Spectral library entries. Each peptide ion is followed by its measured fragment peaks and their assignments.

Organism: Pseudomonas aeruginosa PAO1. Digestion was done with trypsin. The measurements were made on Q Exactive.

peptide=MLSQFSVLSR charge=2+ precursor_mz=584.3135
(84.045,2) "Q-NH3 immonium"
(86.097,11) "L/I immonium"
(96.852,1)
(101.071,4) "Q immonium"
(104.053,22) "M immonium"
(105.066,7)
(120.081,3) "F immonium"
(129.102,1)
(172.115,23)
(175.119,6) "y(1)+"
(181.061,3)
(198.087,2) "SQ-H2O internal"
(199.070,1)
(201.124,2) "LS internal"
(210.025,2)
(216.098,15) "SQ internal"
(217.137,100) "a(2)+"
(245.131,27) "b(2)+"
(262.150,7) "y(2)+"
(311.172,2) "LSQ-H2O internal"
(314.152,3) "b(3)-H2O+"
(329.180,2) "LSQ internal"
(331.179,3)
(332.163,5) "b(3)+"
(345.156,2) "SQF-H2O internal"
(349.189,2)
(358.210,1) "y(3)-NH3+"
(363.165,3) "SQF internal"
(375.234,10) "y(3)+"
(409.729,4) "y(7)-H2O++"
(418.736,1) "y(7)++"
(430.217,2)
(432.187,2)
(442.209,2) "b(4)-H2O+"
(453.246,2) "y(8)-H2O++"
(453.740,2) "y(8)-NH3++"
(460.223,1) "b(4)+"
(474.302,8) "y(4)+"
(523.784,2)
(561.335,35) "y(5)+"
(575.308,2) "p-H2O++"
(586.296,2)
(708.404,53) "y(6)+"
(819.438,6) "y(7)-NH3+"
(836.461,18) "y(7)+"
(888.458,1) "b(8)-H2O+"
(905.483,4) "y(8)-H2O+"
(906.473,6) "b(8)+"
(923.493,88) "y(8)+"
(933.470,1)
(1036.577,10) "y(9)+"
How sure: secure, 99%

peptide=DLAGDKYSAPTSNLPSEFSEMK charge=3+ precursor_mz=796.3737
(171.113,2) "PT-CO internal"
(178.053,9)
(199.107,2) "PT internal"
(201.123,28) "a(2)+"
(201.141,3)
(202.081,5) "SN internal"
(210.026,14)
(229.118,19) "b(2)+"
(242.187,3)
(251.149,3)
(278.153,3) "y(2)+"
(300.155,4) "b(3)+"
(325.017,4)
(356.229,3)
(357.174,3) "b(4)+"
(382.172,4)
(384.222,3)
(400.182,4) "PTSN internal"
(460.284,2)
(472.199,3) "b(5)+"
(477.714,17) "y(8)++"
(494.229,3) "y(4)+"
(496.256,2)
(513.264,2) "PTSNL internal"
(554.306,13)
(585.777,2)
(589.326,3)
(622.282,4)
(641.293,3) "y(5)+"
(660.367,9)
(677.281,2) "PSEFSE internal"
(693.319,10)
(717.348,11) "b(14)++"
(745.359,3) "b(7)-H2O+"
(763.359,3) "b(7)+"
(770.340,6) "y(6)+"
(850.387,7) "b(8)+"
(857.376,13) "y(7)+"
(858.368,7)
(903.423,9) "b(9)-H2O+"
(921.434,31) "b(9)+"
(936.416,4) "y(8)-H2O+"
(944.517,7)
(954.424,100) "y(8)+"
(1010.513,9)
(1039.537,3)
(1050.623,3)
(1067.507,9) "y(9)+"
(1123.599,4)
(1206.576,3) "b(12)+"
(1268.574,3) "y(11)+"
(1320.600,8) "b(13)+"
(1341.689,3)
(1350.719,4)
How sure: secure, 99%

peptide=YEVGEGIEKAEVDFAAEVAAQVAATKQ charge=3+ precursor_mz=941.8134
(201.086,21) "AE internal"
(230.149,36) "TK internal"
(244.091,10) "GEG internal"
(258.145,10) "y(2)-NH3+"
(265.117,23) "a(2)+"
(271.140,10) "AAQ internal"
(272.123,10) "AAE internal"
(275.170,56) "y(2)+"
(293.113,63) "b(2)+"
(318.147,94)
(320.149,22)
(370.207,19) "VAAQ internal"
(376.220,41) "y(3)+"
(392.177,22) "b(3)+"
(441.244,20)
(447.256,60) "y(4)+"
(518.293,66) "y(5)+"
(588.340,10)
(612.267,10)
(617.362,32) "y(6)+"
(633.282,9)
(665.325,11)
(725.348,31)
(745.419,23) "y(7)+"
(753.334,31)
(783.870,11) "b(14)++"
(796.377,28)
(805.375,10)
(811.445,21)
(814.390,17)
(816.460,60) "y(8)+"
(819.400,10) "b(15)++"
(854.909,31) "b(16)++"
(855.397,10)
(882.375,22)
(887.494,100) "y(9)+"
(913.457,10)
(919.430,34) "b(17)++"
(959.509,23)
(960.507,27)
(968.956,9) "b(18)++"
(981.443,42)
(986.558,48) "y(10)+"
(1004.478,11) "b(19)++"
(1076.530,10) "b(10)+"
(1077.519,11)
(1080.511,20)
(1115.598,39) "y(11)+"
(1127.542,9)
(1167.543,23)
(1168.565,25)
(1175.565,9)
(1186.634,43) "y(12)+"
(1205.567,36) "b(11)+"
(1246.576,10)
(1257.669,18) "y(13)+"
(1304.630,27) "b(12)+"
(1411.659,11)
(1419.672,43) "b(13)+"
(1566.744,19) "b(14)+"
(1637.767,25) "b(15)+"
(1708.792,9) "b(16)+"
(1811.879,19)
(1837.840,11) "b(17)+"
How sure: probable, 90%

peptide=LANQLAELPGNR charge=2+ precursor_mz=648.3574
(92.017,5)
(102.055,9) "E immonium"
(110.072,5)
(129.102,6)
(132.077,8)
(147.113,3)
(157.134,9) "a(2)+"
(175.119,11) "y(1)+"
(178.053,43)
(180.049,5)
(185.128,15) "b(2)+"
(186.087,3) "AN internal"
(210.025,27)
(212.021,6)
(215.139,33)
(217.081,10)
(220.926,4)
(226.082,8)
(235.937,5)
(241.997,16)
(243.108,25) "NQ internal"
(243.134,23)
(243.993,13)
(252.109,3)
(258.144,4)
(288.203,3)
(299.171,10) "b(3)+"
(314.144,7) "ANQ internal"
(316.198,13)
(330.165,6)
(356.192,6) "NQL internal"
(382.208,5) "LPGN internal"
(390.199,5)
(410.203,9) "b(4)-NH3+"
(426.208,8) "y(4)-NH3+"
(427.228,21) "b(4)+"
(437.013,3)
(443.236,68) "y(4)+"
(462.250,4)
(472.287,5)
(472.947,3)
(474.264,5)
(495.290,9)
(506.262,5)
(512.318,5) "a(5)+"
(523.288,4) "b(5)-NH3+"
(540.315,6) "b(5)+"
(556.322,32) "y(5)+"
(651.312,7)
(673.362,7)
(685.362,37) "y(6)+"
(722.346,10)
(723.351,20)
(756.399,100) "y(7)+"
(772.426,4)
(835.431,6)
(836.437,11)
(869.485,49) "y(8)+"
(997.550,13) "y(9)+"
(1051.498,7)
(1052.508,24)
(1111.578,5) "y(10)+"
(1182.619,4) "y(11)+"
(1193.588,5)
How sure: secure, 99%

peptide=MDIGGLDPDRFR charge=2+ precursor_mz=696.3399
(104.053,11) "M immonium"
(110.071,16)
(120.081,13) "F immonium"
(129.102,15)
(130.086,4)
(131.070,10)
(133.086,100)
(147.112,10)
(159.078,3)
(159.092,13)
(175.096,8)
(175.118,26) "y(1)+"
(177.112,35)
(178.053,8)
(187.071,7)
(187.144,26)
(203.066,4)
(210.025,87)
(212.022,4)
(212.041,12)
(215.139,22)
(233.095,3)
(239.648,4)
(244.092,4)
(247.074,16) "b(2)+"
(261.090,4)
(315.130,4)
(322.187,7) "y(2)+"
(325.017,18)
(333.191,3)
(343.160,11) "DIGG internal"
(345.645,3)
(345.687,90)
(409.034,11)
(456.244,8)
(474.199,4) "b(5)+"
(478.290,21) "y(3)+"
(516.762,7) "y(9)++"
(553.287,4)
(573.307,92) "y(10)++"
(581.304,3)
(595.309,11)
(602.365,7)
(630.822,4) "y(11)++"
(672.362,14) "y(5)-H2O+"
(673.342,13) "y(5)-NH3+"
(674.335,4)
(690.363,34) "y(5)+"
(702.312,18) "b(7)+"
(753.383,3)
(788.367,4) "y(6)-NH3+"
(824.422,4)
(830.463,3)
(838.386,8)
(839.504,3)
(910.466,4)
(916.505,4)
(917.509,22)
(968.519,7)
(1015.501,9) "y(9)-NH3+"
(1031.507,4)
(1046.541,11)
(1059.477,8)
(1177.582,17)
How sure: secure, 99%